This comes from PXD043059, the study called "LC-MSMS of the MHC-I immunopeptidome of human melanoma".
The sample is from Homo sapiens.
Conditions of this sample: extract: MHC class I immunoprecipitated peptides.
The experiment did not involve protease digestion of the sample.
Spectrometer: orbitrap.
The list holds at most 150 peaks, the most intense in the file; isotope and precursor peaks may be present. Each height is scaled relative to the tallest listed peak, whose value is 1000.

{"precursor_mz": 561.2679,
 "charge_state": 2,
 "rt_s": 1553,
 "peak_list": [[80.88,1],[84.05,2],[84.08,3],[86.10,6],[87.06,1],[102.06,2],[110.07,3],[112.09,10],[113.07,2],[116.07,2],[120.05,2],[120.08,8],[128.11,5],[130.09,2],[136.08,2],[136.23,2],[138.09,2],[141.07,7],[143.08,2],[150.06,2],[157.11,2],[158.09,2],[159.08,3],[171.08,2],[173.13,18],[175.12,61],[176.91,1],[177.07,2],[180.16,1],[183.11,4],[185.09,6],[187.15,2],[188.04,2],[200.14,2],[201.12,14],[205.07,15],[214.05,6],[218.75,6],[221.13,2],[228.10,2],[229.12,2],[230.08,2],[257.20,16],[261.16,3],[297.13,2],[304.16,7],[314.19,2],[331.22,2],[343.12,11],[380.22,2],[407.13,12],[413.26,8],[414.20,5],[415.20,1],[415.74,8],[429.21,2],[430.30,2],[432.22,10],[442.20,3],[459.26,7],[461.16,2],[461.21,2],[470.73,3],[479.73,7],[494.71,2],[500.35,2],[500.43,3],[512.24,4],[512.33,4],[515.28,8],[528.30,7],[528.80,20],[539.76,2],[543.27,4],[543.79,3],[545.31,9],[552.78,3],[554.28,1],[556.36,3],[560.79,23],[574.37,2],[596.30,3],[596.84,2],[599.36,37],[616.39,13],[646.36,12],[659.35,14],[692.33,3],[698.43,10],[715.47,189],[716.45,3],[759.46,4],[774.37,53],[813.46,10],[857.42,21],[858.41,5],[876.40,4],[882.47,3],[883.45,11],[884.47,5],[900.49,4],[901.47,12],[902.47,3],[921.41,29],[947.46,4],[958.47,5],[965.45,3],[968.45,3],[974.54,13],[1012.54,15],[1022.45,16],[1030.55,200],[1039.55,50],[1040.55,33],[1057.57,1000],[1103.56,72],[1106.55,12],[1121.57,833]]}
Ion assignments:
175.12,y1
304.16,y2
432.22,y3
545.31,y4
659.35,y5
774.37,y6
921.41,y7
461.21,y7(2+)
1022.45,y8
201.12,b2
157.11,y1-H2O
158.09,y1-NH3
429.21,y7-CH4SO(2+)
183.11,b2-H2O
173.13,a2
84.05,imm(E-H2O)
86.10,imm(L/I)
87.06,imm(N)
102.06,imm(E)
112.09,imm(R-NH3)
Possible peptides:
#1 VTM[+15.9949]DNLQER, 90%
Mods: oxidation on M3; Elemental formula: C44H76N14O18S; Theoretical neutral mass: 1120.5183 Da; Mass error: +2.6 ppm; Matched intensity: 8%; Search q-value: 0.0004; Protein's organism: Homo sapiens; Measured neutral mass: 1120.521 Da; Order not shown by the fragments: none